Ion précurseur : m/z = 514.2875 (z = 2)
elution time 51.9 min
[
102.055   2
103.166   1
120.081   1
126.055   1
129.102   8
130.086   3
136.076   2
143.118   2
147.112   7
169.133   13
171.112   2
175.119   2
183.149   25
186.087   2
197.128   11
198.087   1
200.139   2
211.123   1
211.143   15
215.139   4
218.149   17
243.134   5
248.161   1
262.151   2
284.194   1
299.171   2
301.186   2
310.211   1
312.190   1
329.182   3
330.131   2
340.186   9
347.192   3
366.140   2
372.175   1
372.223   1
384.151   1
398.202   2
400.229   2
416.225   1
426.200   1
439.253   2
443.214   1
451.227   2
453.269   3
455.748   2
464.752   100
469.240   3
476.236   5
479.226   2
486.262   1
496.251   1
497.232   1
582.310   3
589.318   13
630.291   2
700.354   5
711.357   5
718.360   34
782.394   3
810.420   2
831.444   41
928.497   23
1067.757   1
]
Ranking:
* VPLELEEAK | 99%
Modifications: none
Elemental formula: C46H78N10O16
Calculated mass: 1026.5597 Da
Share of listed intensity explained: 87%
Bond coverage: 8 of 8
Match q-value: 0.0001
Neutral mass: 1026.560 Da
Residues whose order the peaks leave open: none
Fragment ions: 102.055 [immonium E]; 129.102 [y1-H2O]; 130.086 [y1-NH3]; 147.112 [y1]; 169.133 [a2]; 183.149 [int. PL-CO]; 197.128 [b2]; 200.139 [y2-H2O]; 211.143 [int. PL]; 215.139 [int. LE-CO]; 218.149 [y2]; 243.134 [int. LE]; 310.211 [b3]; 329.182 [y3-H2O]; 330.131 [int. EEA]; 340.186 [int. PLE]; 347.192 [y3]; 372.175 [int. ELE]; 416.225 [y7 2+]; 439.253 [b4]; 443.214 [int. LEEA]; 453.269 [int. PLEL]; 455.748 [y8-H2O 2+]; 464.752 [y8 2+]; 476.236 [y4]; 582.310 [int. PLELE]; 589.318 [y5]; 700.354 [y6-H2O]; 711.357 [int. PLELEE]; 718.360 [y6]; 810.420 [b7]; 831.444 [y7]; 928.497 [y8]

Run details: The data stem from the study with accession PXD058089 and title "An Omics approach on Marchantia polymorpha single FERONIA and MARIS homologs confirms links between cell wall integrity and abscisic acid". The sample was prepared from Marchantia polymorpha. Recorded for this sample: run type: fraction series; material: thallus with rhizoids; pooled conditions: Tak-1, Tak-2, Mpfer-1, Mpmri-1; extract: strong cation exchange fractionation; fraction: SCX fraction 5. The proteins underwent trypsin digestion. MS/MS on Q Exactive Plus, fragmentation by HCD.